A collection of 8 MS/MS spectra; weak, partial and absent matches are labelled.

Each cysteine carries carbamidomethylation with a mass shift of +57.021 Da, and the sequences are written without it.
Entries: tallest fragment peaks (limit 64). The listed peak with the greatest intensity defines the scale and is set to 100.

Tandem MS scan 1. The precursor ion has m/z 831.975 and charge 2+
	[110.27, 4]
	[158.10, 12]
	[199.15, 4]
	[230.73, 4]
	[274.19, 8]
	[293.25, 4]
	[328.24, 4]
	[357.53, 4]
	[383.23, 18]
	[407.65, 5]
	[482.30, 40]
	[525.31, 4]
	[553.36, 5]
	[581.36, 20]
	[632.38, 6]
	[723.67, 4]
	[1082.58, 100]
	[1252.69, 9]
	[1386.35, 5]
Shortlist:
1. VPTLAVPAISLPDDVR, 90%
Calculated mass: 1661.9352 Da; Precursor neutral mass: 1661.935 Da
Assignments:
* 274.19 = y_2
* 1082.58 = y_10
* 1252.69 = y_12
* 482.30 = b_5
* 581.36 = b_6
* 383.23 = internal PTLA

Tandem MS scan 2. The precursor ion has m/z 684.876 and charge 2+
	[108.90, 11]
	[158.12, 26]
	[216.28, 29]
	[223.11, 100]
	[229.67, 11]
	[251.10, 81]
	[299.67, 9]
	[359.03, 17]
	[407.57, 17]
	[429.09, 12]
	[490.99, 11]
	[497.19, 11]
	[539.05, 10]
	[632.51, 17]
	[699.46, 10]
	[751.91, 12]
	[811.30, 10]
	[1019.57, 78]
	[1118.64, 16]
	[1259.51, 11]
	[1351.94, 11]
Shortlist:
1. SYVSTMILEVVK, 60%
Precursor neutral mass: 1367.737 Da
Assignments:
* 1019.57 = y_9
* 1118.64 = y_10
* 251.10 = b_2
* 223.11 = a_2

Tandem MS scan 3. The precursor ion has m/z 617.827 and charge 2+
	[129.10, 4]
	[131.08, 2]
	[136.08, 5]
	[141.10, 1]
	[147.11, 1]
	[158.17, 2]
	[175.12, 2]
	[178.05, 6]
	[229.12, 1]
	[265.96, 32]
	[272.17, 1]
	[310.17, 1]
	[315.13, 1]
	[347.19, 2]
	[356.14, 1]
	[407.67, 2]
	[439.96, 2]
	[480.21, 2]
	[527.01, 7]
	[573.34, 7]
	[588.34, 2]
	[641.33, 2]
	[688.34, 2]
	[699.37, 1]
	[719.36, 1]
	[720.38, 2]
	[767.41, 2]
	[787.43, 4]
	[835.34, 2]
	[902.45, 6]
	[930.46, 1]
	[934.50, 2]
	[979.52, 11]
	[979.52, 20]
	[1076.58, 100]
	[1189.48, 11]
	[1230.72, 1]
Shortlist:
1. SAPPQLPSFYK, 99%
Calculated mass: 1233.6394 Da; Precursor neutral mass: 1233.639 Da
Assignments:
* 147.11 = y_1
* 310.17 = y_2
* 641.33 = y_5
* 979.52 = y_8
* 1076.58 = y_9
* 129.10 = y_1-18
* 131.08 = a_2
* 136.08 = Y immonium

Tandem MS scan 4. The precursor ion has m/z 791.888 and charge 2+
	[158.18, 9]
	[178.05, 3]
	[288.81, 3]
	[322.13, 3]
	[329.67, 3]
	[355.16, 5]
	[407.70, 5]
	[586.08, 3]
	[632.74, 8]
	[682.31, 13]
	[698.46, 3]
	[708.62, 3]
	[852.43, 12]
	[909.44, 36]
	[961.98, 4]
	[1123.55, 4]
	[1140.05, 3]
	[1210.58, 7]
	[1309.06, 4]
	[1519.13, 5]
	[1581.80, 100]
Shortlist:
1. EAATSTLGGLGFSSER, 90%
Calculated mass: 1581.7635 Da; Precursor neutral mass: 1581.761 Da
Assignments:
* 682.31 = y_6
* 852.43 = y_8
* 909.44 = y_9
* 1210.58 = y_12
* 355.16 = b_4-18

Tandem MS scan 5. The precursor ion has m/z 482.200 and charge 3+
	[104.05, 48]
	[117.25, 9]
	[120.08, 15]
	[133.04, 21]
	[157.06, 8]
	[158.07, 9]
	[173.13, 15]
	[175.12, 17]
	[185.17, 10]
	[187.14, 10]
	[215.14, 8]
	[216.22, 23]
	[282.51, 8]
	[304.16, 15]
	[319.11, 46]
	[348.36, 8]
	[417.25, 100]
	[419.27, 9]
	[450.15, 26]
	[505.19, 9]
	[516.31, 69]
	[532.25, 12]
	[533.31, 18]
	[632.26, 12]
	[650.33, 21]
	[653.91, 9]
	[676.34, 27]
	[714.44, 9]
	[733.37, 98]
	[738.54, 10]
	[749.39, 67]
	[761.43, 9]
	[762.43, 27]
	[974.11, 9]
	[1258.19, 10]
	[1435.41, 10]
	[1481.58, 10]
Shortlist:
1. SCAMMMGCVIER, 99%
Calculated mass: 1443.5801 Da; Precursor neutral mass: 1443.578 Da
Assignments:
* 175.12 = y_1
* 304.16 = y_2
* 417.25 = y_3
* 516.31 = y_4
* 676.34 = y_5
* 733.37 = y_6
* 319.11 = b_3
* 450.15 = b_4
* 104.05 = M immonium
* 133.04 = C(cam) immonium

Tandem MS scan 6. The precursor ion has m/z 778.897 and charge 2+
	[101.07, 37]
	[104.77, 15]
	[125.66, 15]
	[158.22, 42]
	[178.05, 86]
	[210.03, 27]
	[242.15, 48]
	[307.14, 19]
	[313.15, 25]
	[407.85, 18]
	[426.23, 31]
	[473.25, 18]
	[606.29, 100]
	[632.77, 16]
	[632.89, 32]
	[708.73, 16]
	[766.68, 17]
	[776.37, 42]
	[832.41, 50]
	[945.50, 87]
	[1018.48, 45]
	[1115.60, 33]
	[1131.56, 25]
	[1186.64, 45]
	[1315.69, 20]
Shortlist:
1. SPQLLNQPVSWCK, 90%
Calculated mass: 1555.7817 Da; Precursor neutral mass: 1555.779 Da
Assignments:
* 307.14 = y_2
* 776.37 = y_6
* 1018.48 = y_8
* 1131.56 = y_9
* 313.15 = b_3
* 426.23 = b_4
* 101.07 = Q immonium

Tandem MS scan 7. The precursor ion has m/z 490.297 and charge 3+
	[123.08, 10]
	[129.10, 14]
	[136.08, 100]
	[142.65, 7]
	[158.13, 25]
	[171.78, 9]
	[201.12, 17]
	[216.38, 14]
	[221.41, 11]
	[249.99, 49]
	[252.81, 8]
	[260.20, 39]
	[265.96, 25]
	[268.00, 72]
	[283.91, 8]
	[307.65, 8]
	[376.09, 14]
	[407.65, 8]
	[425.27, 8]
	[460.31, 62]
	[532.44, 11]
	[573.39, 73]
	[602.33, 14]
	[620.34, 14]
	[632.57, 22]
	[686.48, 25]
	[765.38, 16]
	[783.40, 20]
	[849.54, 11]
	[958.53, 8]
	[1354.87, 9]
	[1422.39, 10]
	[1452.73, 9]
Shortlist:
1. KLNYTYLISILK, 90%
Calculated mass: 1467.8701 Da; Precursor neutral mass: 1467.869 Da
Assignments:
* 260.20 = y_2
* 460.31 = y_4
* 573.39 = y_5
* 686.48 = y_6
* 849.54 = y_7
* 425.27 = y_7(2+)
* 620.34 = b_5
* 783.40 = b_6
* 129.10 = y_1-18
* 602.33 = b_5-18
* 201.12 = internal IS
* 136.08 = Y immonium

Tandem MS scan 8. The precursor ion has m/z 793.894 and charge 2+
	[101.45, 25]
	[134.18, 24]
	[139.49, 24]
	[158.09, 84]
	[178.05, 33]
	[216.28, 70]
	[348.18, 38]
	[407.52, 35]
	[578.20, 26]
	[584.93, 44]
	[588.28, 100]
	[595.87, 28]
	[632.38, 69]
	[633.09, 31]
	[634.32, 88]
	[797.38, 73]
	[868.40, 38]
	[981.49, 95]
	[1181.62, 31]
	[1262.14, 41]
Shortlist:
1. GYNATVLAYGQTGSGK, 90%
Calculated mass: 1585.7736 Da; Precursor neutral mass: 1585.773 Da
Assignments:
* 348.18 = y_4
* 634.32 = y_7
* 797.38 = y_8
* 868.40 = y_9
* 981.49 = y_10
* 1181.62 = y_12
* 588.28 = b_6-18

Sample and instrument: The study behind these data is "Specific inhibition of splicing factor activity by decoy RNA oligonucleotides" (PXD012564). The material is from Homo sapiens. Digestion protease: trypsin. Acquired on Q Exactive. Processing: isotope clusters collapsed and converted to charge 1; other peaks left as measured.